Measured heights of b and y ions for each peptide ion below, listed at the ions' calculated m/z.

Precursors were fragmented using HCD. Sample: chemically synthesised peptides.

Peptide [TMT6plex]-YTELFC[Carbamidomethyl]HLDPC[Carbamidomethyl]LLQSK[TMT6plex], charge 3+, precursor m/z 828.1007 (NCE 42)
(376.276, 0.430) = y(1)
(393.234, 0.250) = b(1)
(463.308, 0.570) = y(2)
(494.281, 0.180) = b(2)
(590.787, 0.090) = b(7)++
(591.366, 0.390) = y(3)
(595.326, 0.160) = y(8)++
(623.324, 1.000) = b(3)
(647.329, 0.020) = b(8)++
(704.450, 0.260) = y(4)
(704.842, 0.150) = b(9)++
(736.408, 0.960) = b(4)
(817.534, 0.110) = y(5)
(883.476, 0.520) = b(5)
(977.565, 0.050) = y(6)
(1043.507, 0.320) = b(6)
(1045.534, 0.040) = y(15)++
(1074.618, 0.150) = y(7)
(1180.566, 0.020) = b(7)
(1189.645, 0.020) = y(8)

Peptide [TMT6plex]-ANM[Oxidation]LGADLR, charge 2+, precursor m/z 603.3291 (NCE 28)
(175.119, 0.073) = y(1)
(288.203, 1.000) = y(2)
(301.207, 0.024) = b(1)
(918.455, 0.293) = b(7)

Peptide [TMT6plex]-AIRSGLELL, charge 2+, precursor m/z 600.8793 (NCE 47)
(132.102, 0.533) = y(1)
(245.186, 0.244) = y(2)
(301.207, 1.000) = b(1)
(357.727, 0.244) = b(5)++
(414.291, 0.733) = b(2)
(478.790, 0.689) = b(7)++
(487.313, 0.355) = y(4)
(535.332, 0.044) = b(8)++
(544.334, 0.511) = y(5)
(570.393, 0.067) = b(3)
(714.446, 0.089) = b(5)
(787.467, 0.111) = y(7)
(827.530, 0.067) = b(6)
(900.551, 0.067) = y(8)
(956.573, 0.111) = b(7)

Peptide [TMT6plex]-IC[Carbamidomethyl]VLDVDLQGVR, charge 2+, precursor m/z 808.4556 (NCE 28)
(175.119, 0.140) = y(1)
(331.209, 0.050) = y(3)
(343.254, 0.410) = b(1)
(459.267, 0.030) = y(4)
(503.285, 0.130) = b(2)
(572.352, 1.000) = y(5)
(602.353, 0.140) = b(3)
(687.378, 0.040) = y(6)
(715.437, 0.110) = b(4)
(786.447, 0.600) = y(7)
(830.464, 0.570) = b(5)
(901.474, 0.110) = y(8)
(929.533, 0.070) = b(6)
(1014.558, 0.110) = y(9)
(1044.560, 0.590) = b(7)
(1113.626, 0.050) = y(10)
(1157.644, 0.060) = b(8)
(1273.657, 0.280) = y(11)
(1285.702, 0.070) = b(9)
(1342.724, 0.030) = b(10)
(1441.792, 0.050) = b(11)

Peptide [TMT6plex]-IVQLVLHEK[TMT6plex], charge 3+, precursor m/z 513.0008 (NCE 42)
(321.692, 0.830) = y(3)++
(343.254, 0.390) = b(1)
(376.276, 0.720) = y(1)
(378.234, 0.070) = y(4)++
(427.768, 0.010) = y(5)++
(442.323, 0.500) = b(2)
(505.318, 0.890) = y(2)
(570.381, 1.000) = b(3)
(642.377, 0.400) = y(3)
(683.465, 0.620) = b(4)
(755.461, 0.150) = y(4)
(782.534, 0.260) = b(5)
(854.530, 0.030) = y(5)
(895.618, 0.060) = b(6)

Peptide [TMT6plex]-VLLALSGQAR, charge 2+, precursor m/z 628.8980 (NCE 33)
(175.119, 0.500) = y(1)
(246.156, 0.060) = y(2)
(329.239, 1.000) = b(1)
(431.236, 0.110) = y(4)
(442.323, 0.650) = b(2)
(518.268, 0.220) = y(5)
(555.407, 0.460) = b(3)
(626.444, 0.570) = b(4)
(631.352, 0.260) = y(6)
(702.389, 0.500) = y(7)
(739.528, 0.430) = b(5)
(815.473, 0.580) = y(8)
(826.560, 0.190) = b(6)
(883.581, 0.080) = b(7)
(928.557, 0.960) = y(9)
(1011.640, 0.130) = b(8)
(1082.677, 0.120) = b(9)

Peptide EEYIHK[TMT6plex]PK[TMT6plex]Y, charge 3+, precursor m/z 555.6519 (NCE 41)
(182.081, 0.050) = y(1)
(259.092, 0.360) = b(2)
(318.700, 0.020) = y(3)++
(422.156, 0.080) = b(3)
(497.328, 0.380) = y(4)++
(539.339, 0.140) = y(2)
(565.858, 0.310) = y(5)++
(622.400, 0.050) = y(6)++
(636.392, 1.000) = y(3)
(672.299, 0.010) = b(5)
(703.932, 0.020) = y(7)++
(993.650, 0.020) = y(4)

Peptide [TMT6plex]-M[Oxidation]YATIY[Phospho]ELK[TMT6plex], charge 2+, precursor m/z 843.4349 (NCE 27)
(376.276, 1.000) = y(1)
(377.206, 0.730) = b(1)
(489.360, 0.460) = y(2)
(540.269, 0.410) = b(2)
(611.306, 0.540) = b(3)
(618.402, 0.130) = y(3)
(712.354, 0.190) = b(4)
(825.438, 0.460) = b(5)
(861.432, 0.310) = y(4)
(974.516, 0.170) = y(5)
(1068.467, 0.040) = b(6)
(1075.564, 0.330) = y(6)
(1146.601, 0.220) = y(7)
(1197.510, 0.090) = b(7)
(1309.664, 0.190) = y(8)

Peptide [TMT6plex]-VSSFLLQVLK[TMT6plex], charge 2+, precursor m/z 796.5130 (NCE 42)
(329.239, 0.700) = b(1)
(376.276, 1.000) = y(1)
(416.271, 0.350) = b(2)
(489.360, 0.590) = y(2)
(503.303, 0.460) = b(3)
(588.428, 0.280) = y(3)
(650.371, 0.600) = b(4)
(716.487, 0.210) = y(4)
(763.455, 0.610) = b(5)
(829.571, 0.170) = y(5)
(876.539, 0.340) = b(6)
(942.655, 0.080) = y(6)
(1004.598, 0.340) = b(7)
(1089.723, 0.030) = y(7)
(1103.666, 0.100) = b(8)
(1176.755, 0.020) = y(8)
(1216.750, 0.030) = b(9)
(1263.787, 0.070) = y(9)